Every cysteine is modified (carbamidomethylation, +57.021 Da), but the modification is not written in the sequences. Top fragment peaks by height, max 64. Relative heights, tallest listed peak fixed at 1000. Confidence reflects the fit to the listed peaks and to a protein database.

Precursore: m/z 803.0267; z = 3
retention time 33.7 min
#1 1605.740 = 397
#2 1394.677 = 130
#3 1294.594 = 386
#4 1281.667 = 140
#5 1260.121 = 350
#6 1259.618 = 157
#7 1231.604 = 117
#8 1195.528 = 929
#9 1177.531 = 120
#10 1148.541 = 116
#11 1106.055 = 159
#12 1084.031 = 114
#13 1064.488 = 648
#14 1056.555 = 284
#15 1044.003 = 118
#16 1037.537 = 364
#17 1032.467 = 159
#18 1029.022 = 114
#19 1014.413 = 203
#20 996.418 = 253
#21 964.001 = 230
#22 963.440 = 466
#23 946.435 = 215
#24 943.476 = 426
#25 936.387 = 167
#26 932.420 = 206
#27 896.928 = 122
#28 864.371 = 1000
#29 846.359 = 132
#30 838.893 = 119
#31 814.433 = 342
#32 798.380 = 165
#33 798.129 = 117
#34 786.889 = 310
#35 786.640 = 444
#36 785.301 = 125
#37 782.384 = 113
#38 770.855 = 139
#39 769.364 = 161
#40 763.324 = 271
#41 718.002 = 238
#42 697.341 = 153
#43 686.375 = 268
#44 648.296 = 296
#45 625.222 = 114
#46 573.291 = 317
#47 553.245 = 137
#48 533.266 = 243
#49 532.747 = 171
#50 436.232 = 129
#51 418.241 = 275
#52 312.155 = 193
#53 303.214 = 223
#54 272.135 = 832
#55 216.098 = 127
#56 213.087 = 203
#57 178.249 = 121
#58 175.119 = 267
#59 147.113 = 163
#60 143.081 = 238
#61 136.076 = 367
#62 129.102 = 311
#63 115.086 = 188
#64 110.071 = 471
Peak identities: y1 = 147.113, y2 = 303.214, y3 = 418.241, y4 = 533.266, y5 = 648.296, y6 = 763.324, y7 = 864.371, y8 = 963.440, y9 = 1064.488, y9²⁺ = 532.747, y10 = 1195.528, y11 = 1294.594, y12²⁺ = 697.341, y14 = 1605.740, y15²⁺ = 838.893, y17²⁺ = 946.435, y19²⁺ = 1032.467, b2 = 143.081, b11 = 1014.413, y1-H2O = 129.102, y7-H2O = 846.359, b9-NH3 = 785.301, a2 = 115.086, internal-PD = 213.087, internal-TN = 216.098, internal-DR = 272.135, internal-PDV = 312.155
Top hit: AANSGN[Deamidated]TNAPDVVMTVTDDDDRK 85% or AAN[Deamidated]SGNTNAPDVVMTVTDDDDRK 10%
These differ only in where the modification sits.
PTMs: deamidation on N6; Chemical formula: C95H155N29O42S; Calculated mass: 2406.0605 Da; Precursor mass error: -0.9 ppm; Explained intensity: 52%; Cleavages seen: 17 of 22; Neutral mass: 2406.058 Da; Order not shown by the fragments: N3-S4, G5-N6, T7-N8, P10-D11

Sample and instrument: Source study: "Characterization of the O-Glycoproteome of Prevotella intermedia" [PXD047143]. The origin of the sample is Prevotella intermedia ATCC 25611 = DSM 20706. Sample details: strain: ATCC 25611. Protein digestion was performed with trypsin. The instrument used was Orbitrap Fusion Lumos.